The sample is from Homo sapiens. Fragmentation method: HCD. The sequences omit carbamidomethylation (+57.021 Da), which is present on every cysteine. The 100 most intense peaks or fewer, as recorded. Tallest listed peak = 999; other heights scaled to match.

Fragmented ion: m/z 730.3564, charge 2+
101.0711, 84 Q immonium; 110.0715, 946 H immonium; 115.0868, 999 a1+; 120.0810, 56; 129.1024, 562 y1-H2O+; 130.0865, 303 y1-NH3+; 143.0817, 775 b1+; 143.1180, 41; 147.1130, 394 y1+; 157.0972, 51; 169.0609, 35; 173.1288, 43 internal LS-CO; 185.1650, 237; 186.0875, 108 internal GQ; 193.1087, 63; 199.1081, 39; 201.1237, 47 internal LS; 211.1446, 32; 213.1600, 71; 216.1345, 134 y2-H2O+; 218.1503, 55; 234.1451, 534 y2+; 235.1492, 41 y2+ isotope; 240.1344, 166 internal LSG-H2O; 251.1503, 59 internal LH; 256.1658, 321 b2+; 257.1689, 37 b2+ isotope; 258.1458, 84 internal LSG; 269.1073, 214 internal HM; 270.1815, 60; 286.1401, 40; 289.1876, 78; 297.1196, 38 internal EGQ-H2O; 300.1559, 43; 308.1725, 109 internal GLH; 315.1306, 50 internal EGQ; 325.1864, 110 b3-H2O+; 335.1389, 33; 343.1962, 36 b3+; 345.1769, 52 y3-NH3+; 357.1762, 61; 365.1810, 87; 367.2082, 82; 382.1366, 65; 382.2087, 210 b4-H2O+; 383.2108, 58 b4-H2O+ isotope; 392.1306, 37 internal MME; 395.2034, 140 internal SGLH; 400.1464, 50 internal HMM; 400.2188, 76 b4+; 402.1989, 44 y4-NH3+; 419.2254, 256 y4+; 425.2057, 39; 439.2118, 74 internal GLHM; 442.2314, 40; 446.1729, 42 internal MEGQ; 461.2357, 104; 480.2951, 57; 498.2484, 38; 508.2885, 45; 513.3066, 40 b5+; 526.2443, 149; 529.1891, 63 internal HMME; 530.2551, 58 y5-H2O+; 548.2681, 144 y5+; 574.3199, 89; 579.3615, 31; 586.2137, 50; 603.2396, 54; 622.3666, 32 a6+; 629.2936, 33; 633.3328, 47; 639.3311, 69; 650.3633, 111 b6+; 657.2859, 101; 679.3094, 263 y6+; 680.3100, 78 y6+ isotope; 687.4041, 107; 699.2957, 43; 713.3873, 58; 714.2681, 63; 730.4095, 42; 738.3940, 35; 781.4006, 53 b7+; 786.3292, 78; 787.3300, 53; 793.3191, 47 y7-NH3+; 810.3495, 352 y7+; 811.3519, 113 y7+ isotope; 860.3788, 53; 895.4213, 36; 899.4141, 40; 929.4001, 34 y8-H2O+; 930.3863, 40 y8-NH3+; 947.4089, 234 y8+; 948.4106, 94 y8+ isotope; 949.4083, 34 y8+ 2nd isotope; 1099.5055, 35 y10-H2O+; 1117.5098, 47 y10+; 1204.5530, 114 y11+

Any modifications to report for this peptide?
Yes. Modification(s): carbamylation on the N-terminus.

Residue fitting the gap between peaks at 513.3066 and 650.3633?
A gap of 137.0567 fits histidine (H), residue mass 137.0589.

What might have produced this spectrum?
[Carbamyl]-VLSGLHMMEGQSK, 0.99

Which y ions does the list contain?
y1, y2, y4, y5, y6, y7, y8, y10 and y11.